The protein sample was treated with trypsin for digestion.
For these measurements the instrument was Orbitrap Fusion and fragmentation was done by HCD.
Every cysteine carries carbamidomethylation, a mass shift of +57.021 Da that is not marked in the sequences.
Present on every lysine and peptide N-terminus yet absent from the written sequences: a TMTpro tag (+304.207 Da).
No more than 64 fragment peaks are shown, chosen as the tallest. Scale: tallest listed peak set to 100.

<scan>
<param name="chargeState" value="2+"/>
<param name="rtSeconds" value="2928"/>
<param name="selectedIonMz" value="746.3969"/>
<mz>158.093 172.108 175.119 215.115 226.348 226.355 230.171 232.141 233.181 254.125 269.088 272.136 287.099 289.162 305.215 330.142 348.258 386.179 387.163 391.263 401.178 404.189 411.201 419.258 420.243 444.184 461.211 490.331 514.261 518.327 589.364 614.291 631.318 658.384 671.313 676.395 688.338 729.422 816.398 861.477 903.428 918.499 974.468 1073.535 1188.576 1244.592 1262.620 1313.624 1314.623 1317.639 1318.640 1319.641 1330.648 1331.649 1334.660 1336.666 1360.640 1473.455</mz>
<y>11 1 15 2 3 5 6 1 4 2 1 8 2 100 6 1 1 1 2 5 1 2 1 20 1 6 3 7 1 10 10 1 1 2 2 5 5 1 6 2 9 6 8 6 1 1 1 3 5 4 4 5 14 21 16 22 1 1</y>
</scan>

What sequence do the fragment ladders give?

The precursor has m/z 746.3969 and charge 2+, which gives a neutral mass of 1490.779 Da.

y series, read from the C-terminus, beginning at water plus a proton (19.018):
y1 175.119: +156.101 = R
y2 232.141: +57.022 = G
y3 289.162: +57.021 = G
y4 404.189: +115.027 = D
y5 461.211: +57.022 = G
y7 631.318: +170.107 = a gap that could be A + V, or G + L/I
y8 688.338: +57.020 = G
y(n) 816.398: +128.060 = a gap that could be Q, or A + G
y(n) 903.428: +87.030 = S
y(n) 974.468: +71.040 = A
y(n) 1073.535: +99.067 = V
What remains between the final y ion and the whole peptide (MH+)? 418.25 = N with the terminal +304.21

b ladder, read from the N-terminal end, beginning with a proton (1.007):
b1 419.258: +418.251 = N with the terminal +304.21
b2 518.327: +99.069 = V
b3 589.364: +71.037 = A
b4 676.395: +87.031 = S
b(n) 861.477: +185.082 = a gap that could be A + N, or G + Q
b(n) 918.499: +57.022 = G

Joining the ladders at b 918.499 and y 461.211: 113.08 = L/I

The steps fix NVAS<128.060>GGLGDGGR, where a mass stands for residues that they leave open. I and L are not distinguished.

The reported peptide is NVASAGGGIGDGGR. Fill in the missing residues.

128.060: AG, 128.059 by calculation
Total: 1490.776 Da calculated, 1490.779 Da from the precursor.

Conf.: high, 99%
Peak annotations: y1-NH3 158.093, y1 175.119, y2-NH3 215.115, y2 232.141, y3-NH3 272.136, int(GDGG) 287.099, y3 289.162, whole tag 305.215, y4-H2O 386.179, y4-NH3 387.163, a1 391.263, y4 404.189, b1 419.258, y5-NH3 444.184, y5 461.211, a2 490.331, b2 518.327, b3 589.364, y7-NH3 614.291, y7 631.318, b4-H2O 658.384, y8-NH3 671.313, b4 676.395, y8 688.338, b5-H2O 729.422, y10 816.398, b7 861.477, y11 903.428, b8 918.499, y12 974.468, y13 1073.535